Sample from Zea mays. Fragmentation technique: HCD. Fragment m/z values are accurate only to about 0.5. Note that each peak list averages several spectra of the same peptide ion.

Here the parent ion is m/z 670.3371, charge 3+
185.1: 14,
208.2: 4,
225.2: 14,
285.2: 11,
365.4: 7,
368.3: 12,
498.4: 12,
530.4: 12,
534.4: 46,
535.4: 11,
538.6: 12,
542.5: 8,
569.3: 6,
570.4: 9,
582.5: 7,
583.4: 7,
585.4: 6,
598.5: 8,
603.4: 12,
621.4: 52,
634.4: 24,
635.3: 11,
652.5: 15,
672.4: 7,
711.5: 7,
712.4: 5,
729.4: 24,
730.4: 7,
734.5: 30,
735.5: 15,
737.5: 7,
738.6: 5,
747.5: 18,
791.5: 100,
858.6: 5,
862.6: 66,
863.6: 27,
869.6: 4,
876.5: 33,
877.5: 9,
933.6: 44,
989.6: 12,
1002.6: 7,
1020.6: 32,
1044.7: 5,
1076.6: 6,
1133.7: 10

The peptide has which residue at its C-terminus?
Lysine, i.e. K.

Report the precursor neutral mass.
Applying (m/z − 1.00728) × 3 yields 2007.989 Da.

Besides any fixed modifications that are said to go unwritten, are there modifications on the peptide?
Yes. Modification(s): oxidation on M9.

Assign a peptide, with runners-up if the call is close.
{"NKPSTGSGM(+15.99)LSAAGLSGGTTAK": "99%"}

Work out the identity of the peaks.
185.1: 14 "unassigned",
208.2: 4 "unassigned",
225.2: 14 "b2-H2O",
285.2: 11 "unassigned",
365.4: 7 "b8++",
368.3: 12 "unassigned",
498.4: 12 "unassigned",
530.4: 12 "unassigned",
534.4: 46 "y6",
535.4: 11 "y6 iso1",
538.6: 12 "b11++",
542.5: 8 "unassigned",
569.3: 6 "unassigned",
570.4: 9 "unassigned",
582.5: 7 "unassigned",
583.4: 7 "unassigned",
585.4: 6 "b6",
598.5: 8 "unassigned",
603.4: 12 "y7-H2O",
621.4: 52 "y7",
634.4: 24 "unassigned",
635.3: 11 "unassigned",
652.5: 15 "unassigned",
672.4: 7 "b7",
711.5: 7 "b8-H2O",
712.4: 5 "unassigned",
729.4: 24 "b8",
730.4: 7 "b8 iso1",
734.5: 30 "y8",
735.5: 15 "y8 iso1",
737.5: 7 "unassigned",
738.6: 5 "unassigned",
747.5: 18 "unassigned",
791.5: 100 "y9",
858.6: 5 "b9-H2O",
862.6: 66 "y10",
863.6: 27 "y10 iso1",
869.6: 4 "unassigned",
876.5: 33 "b9",
877.5: 9 "b9 iso1",
933.6: 44 "y11",
989.6: 12 "b10",
1002.6: 7 "y12-H2O",
1020.6: 32 "y12",
1044.7: 5 "unassigned",
1076.6: 6 "b11",
1133.7: 10 "y13"

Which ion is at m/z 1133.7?
Ion y13 is the peak at m/z 1133.7: the last 13 residues (LSAAGLSGGTTAK), charge 1+.

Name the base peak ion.
The annotation at m/z 791.5 is y9, which stands for the last 9 residues (GLSGGTTAK), charge 1+.

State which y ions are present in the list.
y6, y7, y8, y9, y10, y11, y12 and y13.

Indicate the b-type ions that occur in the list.
b6, b7, b8, b9, b10 and b11.